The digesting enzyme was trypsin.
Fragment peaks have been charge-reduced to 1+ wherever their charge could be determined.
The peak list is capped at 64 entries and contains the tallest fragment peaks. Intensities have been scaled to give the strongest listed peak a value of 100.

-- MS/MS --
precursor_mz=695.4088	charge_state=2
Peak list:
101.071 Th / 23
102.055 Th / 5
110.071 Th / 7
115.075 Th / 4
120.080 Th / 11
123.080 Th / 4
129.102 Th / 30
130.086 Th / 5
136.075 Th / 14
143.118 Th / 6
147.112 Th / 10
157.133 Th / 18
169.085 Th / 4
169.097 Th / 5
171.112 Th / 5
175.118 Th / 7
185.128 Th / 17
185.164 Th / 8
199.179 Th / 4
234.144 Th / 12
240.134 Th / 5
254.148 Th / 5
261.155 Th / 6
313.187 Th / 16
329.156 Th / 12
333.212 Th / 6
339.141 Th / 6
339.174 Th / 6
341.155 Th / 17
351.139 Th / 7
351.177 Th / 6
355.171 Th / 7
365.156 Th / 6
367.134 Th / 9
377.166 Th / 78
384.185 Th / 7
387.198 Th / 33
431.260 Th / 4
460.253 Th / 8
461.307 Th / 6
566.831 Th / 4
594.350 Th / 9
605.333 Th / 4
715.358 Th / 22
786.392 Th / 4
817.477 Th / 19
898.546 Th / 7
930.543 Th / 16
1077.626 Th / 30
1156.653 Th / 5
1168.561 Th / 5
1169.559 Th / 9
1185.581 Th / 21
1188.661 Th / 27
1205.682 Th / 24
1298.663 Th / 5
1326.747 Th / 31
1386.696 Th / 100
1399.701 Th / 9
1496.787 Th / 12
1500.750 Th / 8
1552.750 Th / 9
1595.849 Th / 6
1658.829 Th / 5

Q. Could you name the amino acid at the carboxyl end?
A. Lysine, symbol K.

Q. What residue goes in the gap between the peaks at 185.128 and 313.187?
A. A gap of 128.059 fits glutamine (Q), residue mass 128.059.

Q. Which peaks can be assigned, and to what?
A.
y_1 147.112
y_2 234.144
y_3 333.212
y_4 461.307
y_7 817.477
y_9 1077.626
y_10 1205.682
b_2 185.128
b_3 313.187
b_4 460.253
y_1-H2O 129.102
y_1-NH3 130.086
y_10-NH3 1188.661
a_2 157.133
imm(Q) 101.071
imm(E) 102.055
imm(F) 120.080

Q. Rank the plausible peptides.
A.
#1 ALQFLEQVKVSK [0.99]

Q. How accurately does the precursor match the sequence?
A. From the calculated m/z, 695.4087, an error of +0.2 ppm follows.

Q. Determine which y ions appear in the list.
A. y1, y2, y3, y4, y7, y9 and y10.

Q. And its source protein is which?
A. T-complex protein 1 subunit zeta (Cct6a, P80317, Mus musculus), residues 130 to 141.